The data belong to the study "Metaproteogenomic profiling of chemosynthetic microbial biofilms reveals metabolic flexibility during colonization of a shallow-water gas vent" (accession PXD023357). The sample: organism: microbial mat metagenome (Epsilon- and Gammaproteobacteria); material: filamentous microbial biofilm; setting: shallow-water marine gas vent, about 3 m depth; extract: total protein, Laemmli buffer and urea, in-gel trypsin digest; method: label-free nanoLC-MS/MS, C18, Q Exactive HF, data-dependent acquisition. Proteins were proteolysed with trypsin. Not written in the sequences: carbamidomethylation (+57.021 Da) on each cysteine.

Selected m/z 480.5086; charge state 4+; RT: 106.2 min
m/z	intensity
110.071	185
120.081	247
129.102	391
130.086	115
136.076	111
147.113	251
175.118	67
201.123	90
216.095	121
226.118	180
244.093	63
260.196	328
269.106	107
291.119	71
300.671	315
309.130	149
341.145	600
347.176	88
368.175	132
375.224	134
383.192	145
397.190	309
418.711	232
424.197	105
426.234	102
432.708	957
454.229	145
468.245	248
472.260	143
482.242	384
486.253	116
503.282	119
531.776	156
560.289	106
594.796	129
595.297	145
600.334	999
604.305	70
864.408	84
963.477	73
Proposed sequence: GNHIFSHAVVGSIPQDLK, 0.99
Modifications: none | Molecular formula: C86H135N25O25 | Error: -0.4 ppm | Share of listed intensity explained: 84%
Identified fragments:
147.11 → y1 +K
260.20 → y2 +L
375.22 → y3 +D
503.28 → y4 +Q
600.33 → y5 +P
300.67 → y5²⁺
309.13 → b3 +GNH
397.19 → b7²⁺
864.41 → b8 +A
432.71 → b8²⁺
963.48 → b9 +V
482.24 → b9²⁺
531.78 → b10²⁺ +V
560.29 → b11²⁺ +G
129.10 → y1-H2O
130.09 → y1-NH3
486.25 → y4-NH3
291.12 → b3-H2O
424.20 → b8-NH3²⁺
594.80 → b12-H2O²⁺
201.12 → SI internal
216.10 → QD-CO internal
226.12 → PQ internal
244.09 → QD internal
341.15 → PQD internal
426.23 → SIPQ internal
454.23 → IPQD internal
110.07 → imm. H
120.08 → imm. F
595.30 → b12-H2O²⁺ M+1